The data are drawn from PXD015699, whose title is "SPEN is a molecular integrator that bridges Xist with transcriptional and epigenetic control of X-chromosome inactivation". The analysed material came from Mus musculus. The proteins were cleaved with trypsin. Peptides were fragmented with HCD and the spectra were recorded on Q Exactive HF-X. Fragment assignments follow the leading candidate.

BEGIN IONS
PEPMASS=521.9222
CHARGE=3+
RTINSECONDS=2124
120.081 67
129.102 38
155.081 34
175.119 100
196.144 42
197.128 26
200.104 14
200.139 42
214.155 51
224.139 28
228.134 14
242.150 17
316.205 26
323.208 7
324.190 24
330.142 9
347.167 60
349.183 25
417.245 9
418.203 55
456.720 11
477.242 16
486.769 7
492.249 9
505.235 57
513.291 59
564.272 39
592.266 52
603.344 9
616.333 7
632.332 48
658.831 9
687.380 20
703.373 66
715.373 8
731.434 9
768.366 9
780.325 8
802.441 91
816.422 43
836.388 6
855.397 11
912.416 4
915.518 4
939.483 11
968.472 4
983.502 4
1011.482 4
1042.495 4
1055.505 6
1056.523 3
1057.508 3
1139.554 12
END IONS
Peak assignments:
m/z 175.12: y1 +R
m/z 349.18: y3 +SS
m/z 477.24: y4 +Q
m/z 564.27: y5 +S
m/z 768.37: y7 +GF
m/z 855.40: y8 +S
m/z 968.47: y9 +L
m/z 1055.51: y10 +S
m/z 347.17: y6-H2O++
m/z 836.39: b9-NH3
m/z 418.20: b9-H2O++
m/z 120.08: imm. F
Suggested sequence: NGLSHSLSGFSQSSR
Chance of being right: 0.98
Molecular formula: C64H102N22O24
Bonds covered: 8 of 14
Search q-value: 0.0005
Source protein: NF-kappa-B-activating protein (Nkap, Q9D0F4)
Stretches of unproven order: N1-H5, G9-F10
Probably co-isolated: QIVASQLER [z=2] - b2 242.15, y3 417.25, y5 632.33, y6 703.37, y7 802.44